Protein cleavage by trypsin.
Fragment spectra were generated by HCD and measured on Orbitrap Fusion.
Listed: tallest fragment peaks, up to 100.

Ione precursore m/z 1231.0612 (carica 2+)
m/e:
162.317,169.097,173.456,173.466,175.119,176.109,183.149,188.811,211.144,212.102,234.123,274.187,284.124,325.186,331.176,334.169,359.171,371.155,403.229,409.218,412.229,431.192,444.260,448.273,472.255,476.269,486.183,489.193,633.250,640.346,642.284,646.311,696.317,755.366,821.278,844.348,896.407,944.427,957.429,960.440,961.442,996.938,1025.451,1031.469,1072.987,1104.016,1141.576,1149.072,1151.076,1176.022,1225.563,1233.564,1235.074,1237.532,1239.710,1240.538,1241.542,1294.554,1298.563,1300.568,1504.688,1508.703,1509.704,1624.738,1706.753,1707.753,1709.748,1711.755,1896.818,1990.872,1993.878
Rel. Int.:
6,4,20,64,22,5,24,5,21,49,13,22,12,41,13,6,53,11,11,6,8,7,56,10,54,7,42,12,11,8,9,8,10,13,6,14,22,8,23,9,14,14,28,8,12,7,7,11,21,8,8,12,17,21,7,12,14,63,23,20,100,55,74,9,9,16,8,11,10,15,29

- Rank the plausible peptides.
  LPNFPADSDPIGPDESYNEEVR
Probability correct: 99%
Other contenders: none

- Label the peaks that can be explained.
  {"175.12": "y1", "274.19": "y2", "403.23": "y3", "646.31": "y5", "896.41": "y7", "1025.45": "y8", "1237.53": "y10", "1294.55": "y11", "1504.69": "y13", "1706.75": "y15", "211.14": "b2", "325.19": "b3", "472.26": "b4", "640.35": "b6", "755.37": "b7", "957.43": "b9", "183.15": "a2", "444.26": "a4", "284.12": "internal PAD", "359.17": "internal PNF", "371.16": "internal PADS", "431.19": "internal FPAD", "486.18": "internal PADSD", "642.28": "internal PNFPAD", "1707.75": "y15+i"}